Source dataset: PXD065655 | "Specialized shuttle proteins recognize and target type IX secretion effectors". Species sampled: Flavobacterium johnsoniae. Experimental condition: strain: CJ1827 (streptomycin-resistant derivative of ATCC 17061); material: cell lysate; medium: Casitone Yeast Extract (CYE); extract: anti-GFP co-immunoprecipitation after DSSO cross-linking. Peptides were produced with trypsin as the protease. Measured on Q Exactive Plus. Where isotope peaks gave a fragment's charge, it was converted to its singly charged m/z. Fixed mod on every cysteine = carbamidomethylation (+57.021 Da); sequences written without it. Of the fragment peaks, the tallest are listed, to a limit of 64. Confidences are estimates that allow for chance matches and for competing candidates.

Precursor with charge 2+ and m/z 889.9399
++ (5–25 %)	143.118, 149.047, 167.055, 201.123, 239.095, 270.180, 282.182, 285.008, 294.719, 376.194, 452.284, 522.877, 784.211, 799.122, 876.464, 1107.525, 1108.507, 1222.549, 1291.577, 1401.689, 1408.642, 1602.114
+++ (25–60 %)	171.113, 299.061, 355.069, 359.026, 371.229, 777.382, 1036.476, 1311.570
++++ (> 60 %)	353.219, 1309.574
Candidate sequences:
* AVVTVSN[Deamidated]ACVSNSISNR | 95%
PTMs: deamidation on N7 | Formula: C71H123N23O28S | Matched intensity: 64% | Backbone bonds with an ion: 10 of 16 | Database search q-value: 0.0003 | Protein match: SprB (sprB, A1E5U5) | Residues: 340-356 | Species: Flavobacterium johnsoniae
Interpreted peaks: y3 (376.194), y7 (777.382), y8 (876.464), y9 (1036.476), y10 (1107.525), y11 (1222.549), y12 (1309.574), y13 (1408.642), b2 (171.113), b3 (270.180), b4 (371.229), y12-H2O (1291.577), b4-H2O (353.219), b5-H2O (452.284), a2 (143.118), VT internal (201.123)